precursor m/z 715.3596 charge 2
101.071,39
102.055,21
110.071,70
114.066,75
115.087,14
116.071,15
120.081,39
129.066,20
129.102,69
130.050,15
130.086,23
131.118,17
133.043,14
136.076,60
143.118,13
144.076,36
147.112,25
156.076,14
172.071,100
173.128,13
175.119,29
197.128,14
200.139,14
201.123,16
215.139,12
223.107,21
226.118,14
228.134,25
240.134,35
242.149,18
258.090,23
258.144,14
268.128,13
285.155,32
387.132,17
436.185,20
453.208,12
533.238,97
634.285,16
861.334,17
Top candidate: [Carbamyl]-QLQGVNLTPC[Carbamidomethyl]EK
Confidence: 0.90
PTMs: carbamylation on the N-terminus and carbamidomethylation on C10
Formula: C59H100N18O21S
Cleavages seen: 6 of 11
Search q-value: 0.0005
Neutral mass: 1428.705 Da
Peak labels:
101.071,39 <immonium Q>
102.055,21 <immonium E>
110.071,70 <unassigned>
114.066,75 <unassigned>
115.087,14 <unassigned>
116.071,15 <unassigned>
120.081,39 <unassigned>
129.066,20 <unassigned>
129.102,69 <y1-H2O>
130.050,15 <unassigned>
130.086,23 <y1-NH3>
131.118,17 <unassigned>
133.043,14 <immonium C(cam)>
136.076,60 <unassigned>
143.118,13 <unassigned>
144.076,36 <a1>
147.112,25 <y1>
156.076,14 <unassigned>
172.071,100 <b1>
173.128,13 <unassigned>
175.119,29 <unassigned>
197.128,14 <unassigned>
200.139,14 <unassigned>
201.123,16 <unassigned>
215.139,12 <unassigned>
223.107,21 <unassigned>
226.118,14 <unassigned>
228.134,25 <unassigned>
240.134,35 <unassigned>
242.149,18 <unassigned>
258.090,23 <unassigned>
258.144,14 <y2-H2O>
268.128,13 <b2-NH3>
285.155,32 <b2>
387.132,17 <int PC[Carbamidomethyl]E>
436.185,20 <y3>
453.208,12 <b4-NH3>
533.238,97 <y4>
634.285,16 <y5>
861.334,17 <unassigned>

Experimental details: The enzyme used for digestion was trypsin.